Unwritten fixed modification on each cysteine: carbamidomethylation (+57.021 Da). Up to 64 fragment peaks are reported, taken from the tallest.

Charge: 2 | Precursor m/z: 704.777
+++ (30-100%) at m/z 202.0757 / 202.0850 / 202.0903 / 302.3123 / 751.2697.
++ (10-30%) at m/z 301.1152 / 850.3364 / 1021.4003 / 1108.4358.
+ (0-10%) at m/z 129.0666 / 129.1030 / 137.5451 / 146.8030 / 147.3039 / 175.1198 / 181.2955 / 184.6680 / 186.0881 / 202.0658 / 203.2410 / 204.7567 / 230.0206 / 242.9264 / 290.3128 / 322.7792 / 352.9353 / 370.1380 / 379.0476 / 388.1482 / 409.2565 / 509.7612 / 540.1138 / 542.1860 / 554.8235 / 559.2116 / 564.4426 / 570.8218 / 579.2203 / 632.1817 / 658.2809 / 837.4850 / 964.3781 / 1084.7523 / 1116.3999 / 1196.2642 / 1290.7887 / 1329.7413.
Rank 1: AGGDSGNVGDDCER (confidence 99%)
Modifications: only the fixed ones
Elemental formula: C51H81N19O26S
Theoretical neutral mass: 1407.5321 Da
Backbone bonds with an ion: 9 of 13
Labelled peaks:
y1+	175.1198
y4+	579.2203
y6+	751.2697
y7+	850.3364
y8+	964.3781
y9+	1021.4003
y10+	1108.4358
b2+	129.0666
b3+	186.0881
b4+	301.1152
b5+	388.1482
b7+	559.2116
b8+	658.2809
b5-H2O+	370.1380
b7-NH3+	542.1860

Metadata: Organism: Bos taurus. Sample details: material: in vitro matured oocytes (pool of 200). Protease used: trypsin. The experiment used Q Exactive as its mass spectrometer.